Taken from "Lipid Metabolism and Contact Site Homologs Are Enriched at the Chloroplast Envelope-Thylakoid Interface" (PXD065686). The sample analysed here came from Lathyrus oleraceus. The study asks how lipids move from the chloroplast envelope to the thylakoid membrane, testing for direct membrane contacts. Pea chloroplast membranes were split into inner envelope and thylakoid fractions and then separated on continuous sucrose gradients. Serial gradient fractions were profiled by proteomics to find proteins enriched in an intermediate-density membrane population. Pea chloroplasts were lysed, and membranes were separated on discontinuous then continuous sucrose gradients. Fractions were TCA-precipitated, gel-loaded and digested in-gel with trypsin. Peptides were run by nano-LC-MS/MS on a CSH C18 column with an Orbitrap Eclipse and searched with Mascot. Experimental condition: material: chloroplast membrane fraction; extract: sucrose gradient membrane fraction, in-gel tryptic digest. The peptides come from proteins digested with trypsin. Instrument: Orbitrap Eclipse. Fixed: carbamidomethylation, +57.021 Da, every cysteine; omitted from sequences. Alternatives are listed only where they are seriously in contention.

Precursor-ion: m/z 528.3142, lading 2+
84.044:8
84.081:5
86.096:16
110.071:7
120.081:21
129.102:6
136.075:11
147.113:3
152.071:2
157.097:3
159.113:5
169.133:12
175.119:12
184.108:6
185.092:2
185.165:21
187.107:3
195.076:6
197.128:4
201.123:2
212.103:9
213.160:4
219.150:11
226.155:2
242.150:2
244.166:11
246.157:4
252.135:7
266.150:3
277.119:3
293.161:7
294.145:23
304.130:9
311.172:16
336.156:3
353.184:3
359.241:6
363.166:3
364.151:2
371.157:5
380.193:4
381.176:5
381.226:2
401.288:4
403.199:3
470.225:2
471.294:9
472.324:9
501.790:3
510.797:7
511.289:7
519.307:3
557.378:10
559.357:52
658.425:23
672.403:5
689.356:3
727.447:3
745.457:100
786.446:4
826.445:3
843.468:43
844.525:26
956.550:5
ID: NPVSVSLIAR
Match confidence: firm, 99%
Mods: none | Monoisotopic mass: 1054.6135 Da | Mass error: +0.3 ppm | Backbone bonds with an ion: 9 of 9 | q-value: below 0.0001
Peak labels: y1 at 175.119, y2 at 246.157, y3 at 359.241, y4 at 472.324, y5 at 559.357, y6 at 658.425, y7 at 745.457, y8 at 844.525, y9^2 at 471.294, b2 at 212.103, b3 at 311.172, y7-H2O at 727.447, b2-NH3 at 195.076, b3-H2O at 293.161, b3-NH3 at 294.145, b4-H2O at 380.193, b4-NH3 at 381.176, a2 at 184.108, prec-H2O^2 at 519.307, internal VS-CO at 159.113, internal PV-CO at 169.133, internal VS at 187.107, internal PV at 197.128, internal SL at 201.123, immonium L/I at 86.096